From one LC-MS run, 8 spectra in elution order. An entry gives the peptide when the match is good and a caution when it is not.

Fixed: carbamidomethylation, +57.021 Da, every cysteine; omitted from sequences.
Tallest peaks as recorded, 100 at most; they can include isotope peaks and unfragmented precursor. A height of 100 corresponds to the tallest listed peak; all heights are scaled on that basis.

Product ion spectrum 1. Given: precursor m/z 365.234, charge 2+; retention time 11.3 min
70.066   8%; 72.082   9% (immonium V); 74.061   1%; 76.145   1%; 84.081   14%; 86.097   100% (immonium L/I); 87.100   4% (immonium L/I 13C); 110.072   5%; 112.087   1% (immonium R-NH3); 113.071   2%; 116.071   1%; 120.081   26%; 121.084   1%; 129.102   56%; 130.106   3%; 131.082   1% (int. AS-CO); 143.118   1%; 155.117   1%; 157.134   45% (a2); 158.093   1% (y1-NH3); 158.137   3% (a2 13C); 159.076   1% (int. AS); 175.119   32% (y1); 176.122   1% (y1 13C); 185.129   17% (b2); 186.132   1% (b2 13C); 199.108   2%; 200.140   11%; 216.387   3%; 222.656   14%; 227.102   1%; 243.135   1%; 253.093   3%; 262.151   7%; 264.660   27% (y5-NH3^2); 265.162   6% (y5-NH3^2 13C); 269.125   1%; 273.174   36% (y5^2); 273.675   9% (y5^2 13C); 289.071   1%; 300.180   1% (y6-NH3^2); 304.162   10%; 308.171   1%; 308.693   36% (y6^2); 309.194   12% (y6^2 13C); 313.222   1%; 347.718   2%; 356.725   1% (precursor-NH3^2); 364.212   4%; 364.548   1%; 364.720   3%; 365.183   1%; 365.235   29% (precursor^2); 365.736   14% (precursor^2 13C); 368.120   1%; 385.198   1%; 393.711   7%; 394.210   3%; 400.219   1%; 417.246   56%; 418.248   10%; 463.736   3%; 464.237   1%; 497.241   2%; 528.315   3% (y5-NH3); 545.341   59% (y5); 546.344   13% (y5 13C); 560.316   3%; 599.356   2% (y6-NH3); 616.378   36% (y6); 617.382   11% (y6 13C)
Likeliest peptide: LALASVR [doubtful] / LALAVSR [doubtful]
Different peptides fit this precursor.
Neutral mass: 728.453 Da

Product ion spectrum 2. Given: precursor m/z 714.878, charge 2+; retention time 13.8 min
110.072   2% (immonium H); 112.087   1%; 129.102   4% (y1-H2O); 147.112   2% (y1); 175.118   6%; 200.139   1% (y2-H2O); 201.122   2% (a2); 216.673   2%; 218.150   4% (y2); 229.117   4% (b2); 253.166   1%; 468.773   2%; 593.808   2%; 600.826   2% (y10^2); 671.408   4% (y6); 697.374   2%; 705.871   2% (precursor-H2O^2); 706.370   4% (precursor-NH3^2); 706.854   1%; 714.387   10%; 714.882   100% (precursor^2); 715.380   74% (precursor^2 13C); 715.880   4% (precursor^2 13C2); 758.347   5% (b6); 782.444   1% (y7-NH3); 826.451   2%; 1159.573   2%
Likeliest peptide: VETYHQPDKIAK [fairly confident]
Modifications: none
Neutral mass: 1427.741 Da
Stretches of unproven order: V1-E2, T3-Q6, P7-I10

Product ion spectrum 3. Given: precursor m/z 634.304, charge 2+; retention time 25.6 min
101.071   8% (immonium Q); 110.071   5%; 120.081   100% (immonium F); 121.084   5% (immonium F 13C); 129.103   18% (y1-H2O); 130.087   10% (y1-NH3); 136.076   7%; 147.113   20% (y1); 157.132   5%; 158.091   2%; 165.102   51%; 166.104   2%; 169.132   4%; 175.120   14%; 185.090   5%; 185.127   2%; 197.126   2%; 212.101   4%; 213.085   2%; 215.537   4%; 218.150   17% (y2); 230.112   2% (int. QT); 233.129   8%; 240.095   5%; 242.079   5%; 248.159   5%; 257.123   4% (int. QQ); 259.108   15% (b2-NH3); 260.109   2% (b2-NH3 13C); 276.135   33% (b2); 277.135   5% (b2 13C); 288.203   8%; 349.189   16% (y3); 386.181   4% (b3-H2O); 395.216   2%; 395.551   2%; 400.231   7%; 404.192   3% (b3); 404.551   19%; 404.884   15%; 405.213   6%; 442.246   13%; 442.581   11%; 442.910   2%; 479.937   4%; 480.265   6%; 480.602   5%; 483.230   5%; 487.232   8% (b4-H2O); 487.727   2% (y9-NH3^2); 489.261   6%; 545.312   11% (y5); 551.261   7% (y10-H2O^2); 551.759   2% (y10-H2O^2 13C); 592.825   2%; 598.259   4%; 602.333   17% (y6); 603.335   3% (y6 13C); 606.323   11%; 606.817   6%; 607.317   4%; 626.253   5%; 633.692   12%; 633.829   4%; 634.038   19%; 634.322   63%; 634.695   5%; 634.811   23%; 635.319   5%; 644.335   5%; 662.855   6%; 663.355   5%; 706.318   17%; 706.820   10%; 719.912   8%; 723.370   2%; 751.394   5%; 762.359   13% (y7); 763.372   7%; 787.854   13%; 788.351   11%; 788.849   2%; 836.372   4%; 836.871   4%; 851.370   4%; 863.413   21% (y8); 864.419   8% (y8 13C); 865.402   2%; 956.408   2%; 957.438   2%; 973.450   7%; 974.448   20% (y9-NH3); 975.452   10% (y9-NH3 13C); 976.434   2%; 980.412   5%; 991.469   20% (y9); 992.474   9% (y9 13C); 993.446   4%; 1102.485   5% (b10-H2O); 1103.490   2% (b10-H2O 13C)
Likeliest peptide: FQQTCGPVMAK selected as M+1 [fairly confident]
Modifications: only the fixed ones
Neutral mass: 1266.593 Da (M+1 peak)
Stretches of unproven order: F1-Q2, P7-V8

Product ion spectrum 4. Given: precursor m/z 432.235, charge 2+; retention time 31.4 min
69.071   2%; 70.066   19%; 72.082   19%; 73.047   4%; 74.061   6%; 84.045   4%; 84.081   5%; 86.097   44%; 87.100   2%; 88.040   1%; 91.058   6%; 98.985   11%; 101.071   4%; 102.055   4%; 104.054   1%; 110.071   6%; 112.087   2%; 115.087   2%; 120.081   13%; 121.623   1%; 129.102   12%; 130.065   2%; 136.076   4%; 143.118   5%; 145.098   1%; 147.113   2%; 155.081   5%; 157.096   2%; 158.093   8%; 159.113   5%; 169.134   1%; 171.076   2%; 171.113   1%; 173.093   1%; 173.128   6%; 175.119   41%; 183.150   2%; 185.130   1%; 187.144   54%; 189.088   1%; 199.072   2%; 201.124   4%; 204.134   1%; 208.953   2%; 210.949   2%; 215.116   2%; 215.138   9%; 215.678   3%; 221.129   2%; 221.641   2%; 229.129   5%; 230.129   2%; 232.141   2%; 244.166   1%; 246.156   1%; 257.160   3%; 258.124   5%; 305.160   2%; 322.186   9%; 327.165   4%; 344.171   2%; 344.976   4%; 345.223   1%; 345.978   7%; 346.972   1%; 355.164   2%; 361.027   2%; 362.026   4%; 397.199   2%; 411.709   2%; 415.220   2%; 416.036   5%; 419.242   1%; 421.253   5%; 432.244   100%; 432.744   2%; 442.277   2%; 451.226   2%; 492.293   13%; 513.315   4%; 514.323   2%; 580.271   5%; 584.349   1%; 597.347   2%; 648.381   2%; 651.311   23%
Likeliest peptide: not identified
Neutral mass: 862.455 Da

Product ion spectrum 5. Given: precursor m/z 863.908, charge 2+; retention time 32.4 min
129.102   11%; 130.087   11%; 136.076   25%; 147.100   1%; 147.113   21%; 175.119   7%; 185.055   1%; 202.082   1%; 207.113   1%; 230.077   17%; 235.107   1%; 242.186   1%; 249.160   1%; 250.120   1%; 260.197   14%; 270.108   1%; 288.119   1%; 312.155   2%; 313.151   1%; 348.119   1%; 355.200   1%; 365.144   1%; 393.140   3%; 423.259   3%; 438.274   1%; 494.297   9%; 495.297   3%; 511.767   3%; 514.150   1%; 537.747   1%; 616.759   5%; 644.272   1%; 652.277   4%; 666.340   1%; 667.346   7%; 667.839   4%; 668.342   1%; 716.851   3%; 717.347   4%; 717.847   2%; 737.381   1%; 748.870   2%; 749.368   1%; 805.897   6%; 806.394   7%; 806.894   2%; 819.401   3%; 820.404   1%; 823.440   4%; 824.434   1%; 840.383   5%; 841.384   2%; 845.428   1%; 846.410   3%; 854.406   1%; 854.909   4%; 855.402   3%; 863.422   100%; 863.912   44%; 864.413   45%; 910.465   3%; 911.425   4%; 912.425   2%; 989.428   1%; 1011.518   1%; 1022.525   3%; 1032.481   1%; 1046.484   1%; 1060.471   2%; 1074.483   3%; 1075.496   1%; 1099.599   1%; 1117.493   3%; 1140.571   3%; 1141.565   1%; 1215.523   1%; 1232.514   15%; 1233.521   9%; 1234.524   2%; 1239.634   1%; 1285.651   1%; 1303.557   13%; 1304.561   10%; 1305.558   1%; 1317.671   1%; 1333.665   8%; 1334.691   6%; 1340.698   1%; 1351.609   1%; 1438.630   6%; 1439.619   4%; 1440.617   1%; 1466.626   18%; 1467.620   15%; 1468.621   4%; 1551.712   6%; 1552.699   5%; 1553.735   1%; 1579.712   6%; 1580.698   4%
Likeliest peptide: no confident match
Neutral mass: 1725.801 Da

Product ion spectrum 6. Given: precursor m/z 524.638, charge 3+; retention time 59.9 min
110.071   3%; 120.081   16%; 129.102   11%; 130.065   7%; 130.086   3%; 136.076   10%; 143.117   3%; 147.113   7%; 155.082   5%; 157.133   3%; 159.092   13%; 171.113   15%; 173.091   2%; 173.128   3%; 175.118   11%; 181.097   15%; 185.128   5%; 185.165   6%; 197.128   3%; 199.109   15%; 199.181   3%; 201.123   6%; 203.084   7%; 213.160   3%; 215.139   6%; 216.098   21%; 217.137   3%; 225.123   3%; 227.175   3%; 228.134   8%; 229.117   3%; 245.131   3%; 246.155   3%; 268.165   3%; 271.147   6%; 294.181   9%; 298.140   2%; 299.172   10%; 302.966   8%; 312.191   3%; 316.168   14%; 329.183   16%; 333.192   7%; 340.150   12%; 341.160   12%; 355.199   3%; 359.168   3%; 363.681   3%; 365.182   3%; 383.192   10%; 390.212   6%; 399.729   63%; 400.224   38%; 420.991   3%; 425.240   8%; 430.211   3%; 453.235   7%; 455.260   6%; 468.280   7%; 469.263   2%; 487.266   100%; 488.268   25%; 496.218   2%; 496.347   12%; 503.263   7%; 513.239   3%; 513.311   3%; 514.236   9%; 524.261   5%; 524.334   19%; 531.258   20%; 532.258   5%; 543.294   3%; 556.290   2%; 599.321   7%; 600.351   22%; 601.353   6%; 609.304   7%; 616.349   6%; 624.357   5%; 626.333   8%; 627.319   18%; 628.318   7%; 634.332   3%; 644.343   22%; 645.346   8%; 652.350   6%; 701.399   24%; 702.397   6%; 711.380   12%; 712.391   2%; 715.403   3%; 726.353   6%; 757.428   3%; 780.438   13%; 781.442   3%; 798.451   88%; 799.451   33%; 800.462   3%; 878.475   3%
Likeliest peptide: unidentified
Neutral mass: 1570.892 Da

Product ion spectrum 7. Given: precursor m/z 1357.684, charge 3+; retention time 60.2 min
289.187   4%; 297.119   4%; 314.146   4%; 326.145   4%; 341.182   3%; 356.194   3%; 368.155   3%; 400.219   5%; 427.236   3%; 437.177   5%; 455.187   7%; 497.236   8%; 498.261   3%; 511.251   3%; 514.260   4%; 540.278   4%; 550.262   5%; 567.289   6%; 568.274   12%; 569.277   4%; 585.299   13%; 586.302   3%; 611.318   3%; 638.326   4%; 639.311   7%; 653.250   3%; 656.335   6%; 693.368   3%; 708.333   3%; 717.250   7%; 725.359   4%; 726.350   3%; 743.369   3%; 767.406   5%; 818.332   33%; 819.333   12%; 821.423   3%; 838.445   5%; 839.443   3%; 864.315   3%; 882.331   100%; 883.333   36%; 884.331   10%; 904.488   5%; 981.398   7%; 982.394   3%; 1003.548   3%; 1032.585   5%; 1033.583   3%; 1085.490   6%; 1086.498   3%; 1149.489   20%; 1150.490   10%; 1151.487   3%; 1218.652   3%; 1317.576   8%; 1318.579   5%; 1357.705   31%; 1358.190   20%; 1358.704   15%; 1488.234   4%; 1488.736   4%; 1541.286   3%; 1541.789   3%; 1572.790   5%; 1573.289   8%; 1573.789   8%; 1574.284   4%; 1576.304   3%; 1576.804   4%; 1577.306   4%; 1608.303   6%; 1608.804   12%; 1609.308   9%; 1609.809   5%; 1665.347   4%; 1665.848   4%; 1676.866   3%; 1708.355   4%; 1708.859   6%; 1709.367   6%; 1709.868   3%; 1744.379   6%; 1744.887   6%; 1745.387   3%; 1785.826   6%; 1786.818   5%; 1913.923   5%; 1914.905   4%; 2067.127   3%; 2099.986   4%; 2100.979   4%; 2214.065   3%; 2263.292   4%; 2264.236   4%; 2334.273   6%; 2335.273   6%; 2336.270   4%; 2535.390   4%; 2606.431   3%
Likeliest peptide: no reliable match
Neutral mass: 4070.030 Da

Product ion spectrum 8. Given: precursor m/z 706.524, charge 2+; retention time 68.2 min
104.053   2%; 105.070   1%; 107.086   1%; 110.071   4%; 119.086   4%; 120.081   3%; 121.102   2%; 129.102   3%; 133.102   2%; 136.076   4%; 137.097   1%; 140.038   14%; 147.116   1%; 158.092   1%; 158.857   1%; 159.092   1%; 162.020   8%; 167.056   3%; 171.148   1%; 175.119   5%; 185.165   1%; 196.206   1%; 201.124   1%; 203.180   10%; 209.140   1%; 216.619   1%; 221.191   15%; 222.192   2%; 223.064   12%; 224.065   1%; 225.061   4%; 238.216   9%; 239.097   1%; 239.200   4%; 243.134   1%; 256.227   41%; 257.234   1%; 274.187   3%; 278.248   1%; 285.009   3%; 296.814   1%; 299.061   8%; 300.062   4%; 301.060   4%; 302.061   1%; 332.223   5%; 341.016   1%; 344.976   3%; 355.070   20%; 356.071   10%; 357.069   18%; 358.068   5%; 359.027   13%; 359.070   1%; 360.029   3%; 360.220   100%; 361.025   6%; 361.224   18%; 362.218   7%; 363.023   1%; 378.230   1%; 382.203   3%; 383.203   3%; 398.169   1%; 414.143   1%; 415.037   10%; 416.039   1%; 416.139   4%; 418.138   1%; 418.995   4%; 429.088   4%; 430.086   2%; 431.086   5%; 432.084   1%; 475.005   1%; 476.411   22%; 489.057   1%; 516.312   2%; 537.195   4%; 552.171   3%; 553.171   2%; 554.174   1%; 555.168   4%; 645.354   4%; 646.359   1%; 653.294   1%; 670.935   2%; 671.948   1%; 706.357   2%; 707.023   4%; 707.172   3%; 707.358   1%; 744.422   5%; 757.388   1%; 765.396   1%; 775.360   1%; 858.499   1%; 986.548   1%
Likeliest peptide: none found
Neutral mass: 1411.033 Da

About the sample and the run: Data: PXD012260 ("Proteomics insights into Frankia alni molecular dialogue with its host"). Sampled organism(s): Frankia alni ACN14a. The sample: strain: ACN14a. Proteolysis was carried out with trypsin. Spectrometer: Q Exactive.